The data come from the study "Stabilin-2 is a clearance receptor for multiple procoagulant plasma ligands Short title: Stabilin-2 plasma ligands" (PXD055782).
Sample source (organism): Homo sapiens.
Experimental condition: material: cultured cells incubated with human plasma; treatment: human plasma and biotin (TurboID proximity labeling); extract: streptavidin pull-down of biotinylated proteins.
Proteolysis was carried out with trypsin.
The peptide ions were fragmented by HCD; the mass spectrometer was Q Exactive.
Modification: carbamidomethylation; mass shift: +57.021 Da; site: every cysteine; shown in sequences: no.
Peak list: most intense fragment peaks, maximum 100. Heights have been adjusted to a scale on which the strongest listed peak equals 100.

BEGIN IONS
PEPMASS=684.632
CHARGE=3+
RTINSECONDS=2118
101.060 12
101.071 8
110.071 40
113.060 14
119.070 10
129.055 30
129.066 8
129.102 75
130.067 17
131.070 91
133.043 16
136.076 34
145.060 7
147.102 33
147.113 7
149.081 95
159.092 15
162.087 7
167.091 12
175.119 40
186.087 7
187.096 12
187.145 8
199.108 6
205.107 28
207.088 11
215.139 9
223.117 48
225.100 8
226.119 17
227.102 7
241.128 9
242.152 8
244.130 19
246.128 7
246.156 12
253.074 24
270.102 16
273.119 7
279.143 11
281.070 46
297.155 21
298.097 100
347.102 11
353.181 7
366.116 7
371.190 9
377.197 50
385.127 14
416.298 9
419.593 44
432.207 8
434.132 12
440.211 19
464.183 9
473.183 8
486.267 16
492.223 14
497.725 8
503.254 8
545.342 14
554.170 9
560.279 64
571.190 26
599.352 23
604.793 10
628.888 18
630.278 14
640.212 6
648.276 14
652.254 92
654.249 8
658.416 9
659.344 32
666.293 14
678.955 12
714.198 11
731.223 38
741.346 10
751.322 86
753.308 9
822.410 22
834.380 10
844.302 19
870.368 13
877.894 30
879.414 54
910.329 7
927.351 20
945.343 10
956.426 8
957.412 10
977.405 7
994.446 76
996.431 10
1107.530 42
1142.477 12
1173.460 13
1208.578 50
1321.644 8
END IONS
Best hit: CHSGECITLDKVCN(+0.98)MAR - almost certain
PTMs: deamidation on N14 | Calculated mass: 2050.8693 Da | Backbone bonds with an ion: 14 of 16 | Protein: Low-density lipoprotein receptor (LDLR, P01130) | Position in protein: 284-300 | Precursor neutral mass: 2050.874 Da | Stretches of unproven order: C1-H2, G4-E5
Assigned peaks:
ion	m/z
Imm-H	110.071
a1	133.043
int(SG)	145.060
y1	175.119
int(IT-28)	187.145
int(HS-18)	207.088
int(IT)	215.139
int(HS)	225.100
int(DK)	244.130
y2	246.156
a2	270.102
b2	298.097
int(GEC)	347.102
b6(2+)	366.116
y3	377.197
b3	385.127
int(SGEC)	434.132
y7(2+)	440.211
b8-18(2+)	464.183
b8(2+)	473.183
y4	492.223
y8(2+)	497.725
b5	571.190
y10(2+)	604.793
y5	652.254
prec-17(3+)	678.955
b6	731.223
y12(2+)	741.346
y6	751.322
y14(2+)	834.380
b7	844.302
y15(2+)	877.894
y7	879.414
b8-18	927.351
b8	945.343
y8-17	977.405
y8	994.446
y9	1107.530
b10	1173.460
y10	1208.578
y11	1321.644